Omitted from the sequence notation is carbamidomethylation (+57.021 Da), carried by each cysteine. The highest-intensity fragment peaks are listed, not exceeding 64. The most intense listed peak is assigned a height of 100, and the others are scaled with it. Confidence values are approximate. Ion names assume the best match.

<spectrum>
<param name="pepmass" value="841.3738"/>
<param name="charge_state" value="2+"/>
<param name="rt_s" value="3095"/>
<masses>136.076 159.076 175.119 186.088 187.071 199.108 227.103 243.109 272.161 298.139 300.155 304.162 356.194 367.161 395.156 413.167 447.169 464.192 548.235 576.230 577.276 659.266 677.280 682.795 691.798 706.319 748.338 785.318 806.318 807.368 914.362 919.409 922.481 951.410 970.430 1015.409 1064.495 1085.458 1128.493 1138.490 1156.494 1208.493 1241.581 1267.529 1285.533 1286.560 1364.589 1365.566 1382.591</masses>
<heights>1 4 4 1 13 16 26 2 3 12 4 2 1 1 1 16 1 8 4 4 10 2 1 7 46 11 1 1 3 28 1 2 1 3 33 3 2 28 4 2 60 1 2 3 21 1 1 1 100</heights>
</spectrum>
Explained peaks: 175.119: y1; 304.162: y2; 464.192: y3; 577.276: y4; 706.319: y5; 807.368: y6; 970.430: y7; 1085.458: y8; 1156.494: y9; 1285.533: y10; 1382.591: y11; 691.798: y11^2; 748.338: y12^2; 187.071: b2; 300.155: b3; 447.169: y3-NH3; 1138.490: y9-H2O; 1267.529: y10-H2O; 1364.589: y11-H2O; 1365.566: y11-NH3; 682.795: y11-H2O^2; 159.076: a2; 272.161: a3; 199.108: int PE-CO; 227.103: int PE; 298.139: int PEA; 413.167: int PEAD; 576.230: int PEADY; 677.280: int PEADYT; 136.076: imm(Y)
ID: DAIPEADYTEICER 0.99
Modified residues: only the fixed ones; Molecular formula: C70H108N18O28S; Calculated monoisotopic mass: 1680.7301 Da; Mass error: +1.7 ppm; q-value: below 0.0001; Protein: Vacuolar protein sorting-associated protein 28 (SMACR_04962, A0A8S9A003); Location: 65-78; Measured neutral mass: 1680.733 Da; Residues the ladder does not order: D1-A2
Another precursor seems to contribute: VVNQLLTEMDGM[Oxidation]TSK, 2+, precursor 841.41. Ions: 785.318: y7; 914.362: y8; 1015.409: y9; 1128.493: y10; 1241.581: y11

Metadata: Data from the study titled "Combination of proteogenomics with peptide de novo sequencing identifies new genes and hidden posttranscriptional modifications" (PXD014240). The sample derives from Sordaria macrospora. Recorded for this sample: strain: R19027 (wild type); genotype: wild type; genome: PRJNA391581; material: mycelium; time: 7 days; medium: BMM liquid medium; method: trypsin digestion, pH 8. Proteolytic enzyme: trypsin.